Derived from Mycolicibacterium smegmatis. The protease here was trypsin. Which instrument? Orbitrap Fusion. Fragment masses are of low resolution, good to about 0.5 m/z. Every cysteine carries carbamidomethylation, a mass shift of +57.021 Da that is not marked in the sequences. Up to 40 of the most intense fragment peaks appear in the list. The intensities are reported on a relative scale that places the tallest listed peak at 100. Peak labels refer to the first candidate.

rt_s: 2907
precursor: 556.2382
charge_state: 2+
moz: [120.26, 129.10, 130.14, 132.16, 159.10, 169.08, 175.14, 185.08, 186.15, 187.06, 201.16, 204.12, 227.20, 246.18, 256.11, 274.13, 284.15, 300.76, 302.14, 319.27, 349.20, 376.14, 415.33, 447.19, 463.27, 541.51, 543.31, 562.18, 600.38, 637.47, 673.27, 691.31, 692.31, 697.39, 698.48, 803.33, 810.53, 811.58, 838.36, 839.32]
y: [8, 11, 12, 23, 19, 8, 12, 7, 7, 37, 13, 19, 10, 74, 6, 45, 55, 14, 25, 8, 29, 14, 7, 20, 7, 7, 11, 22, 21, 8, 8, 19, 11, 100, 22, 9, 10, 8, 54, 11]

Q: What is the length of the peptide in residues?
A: The peptide has 10 residues.

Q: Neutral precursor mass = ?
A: Mass (neutral) 1110.462 Da, computed as (m/z − 1.00728) × 2.

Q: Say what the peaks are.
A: y1-H2O (129.10), y1-NH3 (130.14), Imm-W (159.10), y2-H2O (186.15), y2-NH3 (187.06), y2 (204.12), a2 (246.18), b2-H2O (256.11), b2 (274.13), y3-NH3 (302.14), y3 (319.27), y4 (376.14), y5 (447.19), y6 (562.18), y7-H2O (673.27), y7 (691.31), y7 isotope (692.31), y8 (838.36), y8 isotope (839.32)

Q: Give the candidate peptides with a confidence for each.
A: SWFEDAGDGK [99%]

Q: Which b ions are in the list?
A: b2.